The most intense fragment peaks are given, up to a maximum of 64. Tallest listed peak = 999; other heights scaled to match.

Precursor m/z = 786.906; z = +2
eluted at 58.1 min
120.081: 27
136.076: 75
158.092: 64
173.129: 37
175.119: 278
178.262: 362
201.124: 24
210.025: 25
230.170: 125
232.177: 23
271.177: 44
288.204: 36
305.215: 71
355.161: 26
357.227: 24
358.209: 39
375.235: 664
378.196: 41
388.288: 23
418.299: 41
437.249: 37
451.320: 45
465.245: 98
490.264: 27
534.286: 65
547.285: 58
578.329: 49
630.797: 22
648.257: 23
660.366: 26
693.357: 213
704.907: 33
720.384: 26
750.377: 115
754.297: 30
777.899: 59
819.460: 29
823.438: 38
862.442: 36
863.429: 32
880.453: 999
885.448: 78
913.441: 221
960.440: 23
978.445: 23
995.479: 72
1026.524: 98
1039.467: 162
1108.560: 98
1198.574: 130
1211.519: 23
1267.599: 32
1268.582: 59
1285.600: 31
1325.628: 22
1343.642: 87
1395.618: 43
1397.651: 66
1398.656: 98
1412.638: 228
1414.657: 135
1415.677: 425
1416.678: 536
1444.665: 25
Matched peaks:
880.453	y8
375.235	y3
175.119	y1
913.441	b5
693.357	b3
1198.574	b8
750.377	b4
1108.560	y10
465.245	b1
1026.524	b6
885.448	a5
136.076	imm Y
995.479	y9
305.215	intact tag
158.092	y1-NH3
777.899	precursor-H2O++
547.285	y5
578.329	b2
271.177	y2-NH3
358.209	y3-NH3
823.438	y7
173.129	internal SI-CO
437.249	a1
862.442	y8-H2O
288.204	y2
1267.599	b9-H2O
863.429	y8-NH3
1285.600	b9
490.264	y4
660.366	y6
201.124	internal SI
357.227	y3-H2O
978.445	y9-NH3
Likeliest peptide: (+304.21)-C(+57.02)LDGYIGDSIR - near certain, 99%
Chemical formula: C61[13C]7H110N16[15N]2O22S
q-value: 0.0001
Protein match: Laminin subunit alpha-4 (Lama4, P97927)
Stretches of unproven order: none

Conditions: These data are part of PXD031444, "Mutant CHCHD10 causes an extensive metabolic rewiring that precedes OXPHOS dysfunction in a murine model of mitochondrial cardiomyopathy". The sample material stems from Mus musculus. Sample conditions: material: heart. Digestion enzyme: trypsin. Instrument: Orbitrap Fusion Lumos, HCD.